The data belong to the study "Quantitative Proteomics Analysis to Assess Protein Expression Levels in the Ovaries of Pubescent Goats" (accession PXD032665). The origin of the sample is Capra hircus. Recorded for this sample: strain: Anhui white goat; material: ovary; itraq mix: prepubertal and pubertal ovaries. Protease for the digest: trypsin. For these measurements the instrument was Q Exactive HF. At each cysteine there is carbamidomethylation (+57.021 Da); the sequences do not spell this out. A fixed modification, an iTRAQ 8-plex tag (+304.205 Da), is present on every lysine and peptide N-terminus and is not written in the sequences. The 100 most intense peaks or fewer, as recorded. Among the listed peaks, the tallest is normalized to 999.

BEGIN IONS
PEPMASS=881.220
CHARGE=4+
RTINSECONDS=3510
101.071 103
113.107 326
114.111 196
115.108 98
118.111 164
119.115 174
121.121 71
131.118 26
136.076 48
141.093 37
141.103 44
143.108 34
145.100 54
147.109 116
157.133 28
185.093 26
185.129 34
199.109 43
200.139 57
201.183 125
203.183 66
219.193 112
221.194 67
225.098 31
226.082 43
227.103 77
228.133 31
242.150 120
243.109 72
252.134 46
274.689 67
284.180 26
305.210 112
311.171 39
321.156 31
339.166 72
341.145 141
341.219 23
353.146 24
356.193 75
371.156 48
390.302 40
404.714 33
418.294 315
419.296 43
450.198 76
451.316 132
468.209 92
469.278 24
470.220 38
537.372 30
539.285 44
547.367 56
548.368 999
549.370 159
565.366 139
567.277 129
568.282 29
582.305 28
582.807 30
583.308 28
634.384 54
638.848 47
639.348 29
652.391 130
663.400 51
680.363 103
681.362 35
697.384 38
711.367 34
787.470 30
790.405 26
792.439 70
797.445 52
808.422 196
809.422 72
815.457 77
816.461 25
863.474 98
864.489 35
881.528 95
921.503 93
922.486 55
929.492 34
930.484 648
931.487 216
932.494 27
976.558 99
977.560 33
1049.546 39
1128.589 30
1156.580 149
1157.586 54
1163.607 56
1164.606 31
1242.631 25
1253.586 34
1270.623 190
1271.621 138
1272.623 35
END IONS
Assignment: IFSYDPENPPGSEVLQIQNILAEDPK
Conf.: 0.99
Modified residues: only the fixed ones | Molecular formula: C145[13C]14H249N37[15N]2O50 | Theoretical neutral mass: 3520.8551 Da | Intensity explained: 75% | Bonds covered: 13 of 25 | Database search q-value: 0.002
Peak assignments: 101.07 [Q immonium]; 113.11 [tag reporter]; 114.11 [tag reporter]; 115.11 [tag reporter]; 118.11 [tag reporter]; 119.12 [tag reporter]; 121.12 [tag reporter]; 136.08 [Y immonium]; 157.13 [internal LA-CO]; 185.13 [internal LA]; 199.11 [internal PE-CO]; 200.14 [internal NI-CO]; 227.10 [internal PE]; 228.13 [internal NI]; 242.15 [internal LQ]; 243.11 [internal QN]; 252.13 [internal PPG]; 274.69 [y2++]; 305.21 [whole tag]; 339.17 [internal PPGS]; 341.15 [internal PEN]; 341.22 [internal VLQ]; 356.19 [internal IQN]; 371.16 [internal PGSE]; 390.30 [a1]; 418.29 [b1]; 419.30 [b1 M+1]; 451.32 [y1]; 468.21 [internal PPGSE]; 469.28 [internal IQNI]; 470.22 [internal PGSEV]; 537.37 [a2]; 548.37 [y2]; 549.37 [y2 M+1]; 565.37 [b2]; 567.28 [internal PPGSEV]; 568.28 [internal PPGSEV M+1]; 583.31 [internal PGSEVL]; 634.38 [b3-H2O]; 652.39 [b3]; 663.40 [y3]; 792.44 [y4]; 797.45 [b4-H2O]; 815.46 [b4]; 816.46 [b4 M+1]; 863.47 [y5]; 930.48 [b5]; 931.49 [b5 M+1]; 932.49 [b5 M+2]; 976.56 [y6]; 977.56 [y6 M+1]; 1128.59 [a7]; 1156.58 [b7]; 1157.59 [b7 M+1]; 1242.63 [a8]; 1253.59 [b8-NH3]; 1270.62 [b8]; 1271.62 [b8 M+1]; 1272.62 [b8 M+2]